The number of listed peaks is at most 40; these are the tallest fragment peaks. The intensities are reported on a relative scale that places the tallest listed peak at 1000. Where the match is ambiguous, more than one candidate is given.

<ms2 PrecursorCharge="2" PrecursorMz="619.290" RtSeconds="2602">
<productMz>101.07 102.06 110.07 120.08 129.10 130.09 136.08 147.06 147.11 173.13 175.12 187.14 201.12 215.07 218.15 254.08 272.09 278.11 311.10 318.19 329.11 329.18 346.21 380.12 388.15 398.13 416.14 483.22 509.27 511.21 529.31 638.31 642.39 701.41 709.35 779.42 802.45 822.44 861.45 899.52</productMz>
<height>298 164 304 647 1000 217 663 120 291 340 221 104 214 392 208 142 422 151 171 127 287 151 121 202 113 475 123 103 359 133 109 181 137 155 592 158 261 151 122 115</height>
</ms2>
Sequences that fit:
1. [+27.9949]-EGGGSLAEYQAK (probable, 90%)
PTMs: formylation on the N-terminus | Chemical formula: C52H80N14O21 | Monoisotopic mass: 1236.5622 Da | Share of listed intensity explained: 67% | Neutral mass: 1236.565 Da
Annotation: immonium Q = 101.07; immonium E = 102.06; y1-H2O = 129.10; y1-NH3 = 130.09; immonium Y = 136.08; y1 = 147.11; y2-NH3 = 201.12; b2 = 215.07; y2 = 218.15; b3-H2O = 254.08; b3 = 272.09; b4-H2O = 311.10; b4 = 329.11; y3-NH3 = 329.18; y3 = 346.21; a5 = 388.15; b5-H2O = 398.13; b5 = 416.14; y4 = 509.27; b6-H2O = 511.21; y5 = 638.31; y6 = 709.35; y7 = 822.44

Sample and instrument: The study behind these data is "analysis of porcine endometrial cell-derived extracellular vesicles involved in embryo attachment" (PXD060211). The biological material was derived from Sus scrofa domesticus. Recorded for this sample: strain: primary endometrial cells; material: extracellular vesicles from cell culture medium; medium: DMEM without fetal bovine serum. The protease used was trypsin. Mass spectrometer used: Q Exactive.